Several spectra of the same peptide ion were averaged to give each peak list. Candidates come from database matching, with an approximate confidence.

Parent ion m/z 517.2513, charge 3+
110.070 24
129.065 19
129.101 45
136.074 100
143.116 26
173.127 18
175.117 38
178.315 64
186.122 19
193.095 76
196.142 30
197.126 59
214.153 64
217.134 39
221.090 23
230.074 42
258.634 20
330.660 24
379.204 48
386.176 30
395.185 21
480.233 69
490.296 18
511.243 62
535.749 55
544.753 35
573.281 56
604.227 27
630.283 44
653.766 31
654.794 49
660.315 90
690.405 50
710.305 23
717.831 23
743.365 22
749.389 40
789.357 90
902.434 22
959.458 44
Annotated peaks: 175.12 -> y1 +R, 379.20 -> y3 +GF, 258.63 -> y4++ +H, 573.28 -> y5 +G, 660.32 -> y6 +S, 330.66 -> y6++, 789.36 -> y7 +E, 395.19 -> y7++, 902.43 -> y8 +L, 959.46 -> y9 +G, 480.23 -> y9++, 544.75 -> y10++ +E, 654.79 -> y12++ +GY, 386.18 -> y7-H2O++, 535.75 -> y10-H2O++, 630.28 -> b6-H2O, 743.37 -> b7-H2O, 214.15 -> a2, 511.24 -> precursor-H2O+++, 193.10 -> internal GY-CO, 221.09 -> internal GY, 110.07 -> Imm-H, 136.07 -> Imm-Y
Call: QIGYEGLESGHGFR
Est. probability: 99%
Close rivals: none
Mods: none; Formula: C68H100N20O22; Cleavages seen: 10 of 13; Organism: Escherichia coli; Order taken from the database: Q1-I2, G3-Y4, G12-F13

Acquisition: The analysed material came from Escherichia coli. MS/MS fragmentation: HCD.